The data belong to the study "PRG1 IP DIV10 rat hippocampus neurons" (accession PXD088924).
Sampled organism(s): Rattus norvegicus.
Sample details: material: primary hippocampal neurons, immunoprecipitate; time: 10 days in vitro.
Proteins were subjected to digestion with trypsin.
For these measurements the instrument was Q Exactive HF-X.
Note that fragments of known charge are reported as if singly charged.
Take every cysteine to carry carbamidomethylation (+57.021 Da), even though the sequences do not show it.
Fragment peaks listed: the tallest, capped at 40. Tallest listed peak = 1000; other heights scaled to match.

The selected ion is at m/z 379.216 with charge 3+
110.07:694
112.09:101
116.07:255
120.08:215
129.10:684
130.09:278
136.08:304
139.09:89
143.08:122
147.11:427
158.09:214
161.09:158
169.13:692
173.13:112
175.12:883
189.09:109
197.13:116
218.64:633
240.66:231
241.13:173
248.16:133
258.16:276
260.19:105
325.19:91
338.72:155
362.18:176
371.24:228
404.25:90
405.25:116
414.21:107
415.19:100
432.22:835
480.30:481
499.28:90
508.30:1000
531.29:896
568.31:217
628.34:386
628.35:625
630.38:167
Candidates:
1. TRIHPVQER (weak, 50%)
2. TRLHPVQER (weak, 50%)
I/L variants: identical fragment masses.
Annotated peaks (best match):
| m/z | ion |
|---|---|
| 110.07 | Imm-H |
| 112.09 | Imm-R-NH3 |
| 158.09 | y1-NH3 |
| 169.13 | PV-CO internal |
| 175.12 | y1 |
| 197.13 | PV internal |
| 241.13 | b2-NH3 |
| 258.16 | b2 |
| 325.19 | PVQ internal |
| 371.24 | b3 |
| 414.21 | y3-H2O |
| 415.19 | y3-NH3 |
| 432.22 | y3 |
| 480.30 | a4 |
| 508.30 | b4 |
| 531.29 | y4 |
| 628.34 | y5 |